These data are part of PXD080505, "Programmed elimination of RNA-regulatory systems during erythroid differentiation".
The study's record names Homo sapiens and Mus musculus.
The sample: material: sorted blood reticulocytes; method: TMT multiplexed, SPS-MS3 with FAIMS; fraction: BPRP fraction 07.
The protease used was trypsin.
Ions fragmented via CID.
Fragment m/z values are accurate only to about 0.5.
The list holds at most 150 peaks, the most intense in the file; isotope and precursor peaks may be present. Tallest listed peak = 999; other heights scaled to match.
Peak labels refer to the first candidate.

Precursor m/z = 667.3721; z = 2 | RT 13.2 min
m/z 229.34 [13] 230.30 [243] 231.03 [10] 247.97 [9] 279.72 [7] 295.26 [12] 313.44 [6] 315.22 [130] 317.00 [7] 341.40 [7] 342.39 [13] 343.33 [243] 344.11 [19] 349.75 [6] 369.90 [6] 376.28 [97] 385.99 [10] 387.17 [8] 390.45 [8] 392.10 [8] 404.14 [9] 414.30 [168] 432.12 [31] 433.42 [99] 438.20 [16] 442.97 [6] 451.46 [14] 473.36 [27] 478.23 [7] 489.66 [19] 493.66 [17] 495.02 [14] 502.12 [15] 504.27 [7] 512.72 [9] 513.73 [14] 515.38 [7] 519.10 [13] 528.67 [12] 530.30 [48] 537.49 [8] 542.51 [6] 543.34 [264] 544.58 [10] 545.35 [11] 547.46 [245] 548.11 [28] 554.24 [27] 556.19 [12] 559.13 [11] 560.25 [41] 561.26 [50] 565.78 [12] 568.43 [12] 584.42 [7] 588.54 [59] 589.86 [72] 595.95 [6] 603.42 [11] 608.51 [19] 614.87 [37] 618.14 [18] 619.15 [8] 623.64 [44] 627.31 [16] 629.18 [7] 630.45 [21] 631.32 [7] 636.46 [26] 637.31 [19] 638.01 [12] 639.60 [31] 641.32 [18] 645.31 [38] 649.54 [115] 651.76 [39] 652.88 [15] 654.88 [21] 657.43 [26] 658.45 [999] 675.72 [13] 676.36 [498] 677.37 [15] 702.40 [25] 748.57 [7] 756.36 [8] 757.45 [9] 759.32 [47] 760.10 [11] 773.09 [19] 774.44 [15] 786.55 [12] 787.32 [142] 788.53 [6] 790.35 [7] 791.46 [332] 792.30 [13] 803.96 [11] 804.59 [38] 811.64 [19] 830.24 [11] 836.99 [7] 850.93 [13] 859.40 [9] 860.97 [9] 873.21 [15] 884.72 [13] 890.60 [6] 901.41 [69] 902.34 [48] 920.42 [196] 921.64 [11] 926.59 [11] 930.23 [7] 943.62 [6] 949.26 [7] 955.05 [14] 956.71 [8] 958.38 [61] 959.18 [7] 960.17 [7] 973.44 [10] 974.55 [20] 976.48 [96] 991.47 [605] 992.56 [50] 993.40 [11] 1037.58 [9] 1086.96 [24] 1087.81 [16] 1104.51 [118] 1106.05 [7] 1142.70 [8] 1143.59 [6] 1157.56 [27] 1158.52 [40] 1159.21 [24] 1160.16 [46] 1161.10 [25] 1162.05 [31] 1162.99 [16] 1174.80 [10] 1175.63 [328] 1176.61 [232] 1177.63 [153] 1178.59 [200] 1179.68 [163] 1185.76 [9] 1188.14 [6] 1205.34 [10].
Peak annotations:
376.28	y_1+
433.42	y_2+
676.36	y_4+
791.46	y_5+
920.42	y_6+
414.30	b_2+
543.34	b_3+
901.41	b_6+
958.38	b_7+
530.30	y_3-H2O+
630.45	a_4+
677.37	y_4+ isotope
792.30	y_5+ isotope
902.34	b_6+ isotope
First choice: (tmt)-ALEDQDGK(tmt)
Assignment confidence: possible, 45%
Also possible: (tmt)-ALDEQDGK(tmt) [unlikely, 25%]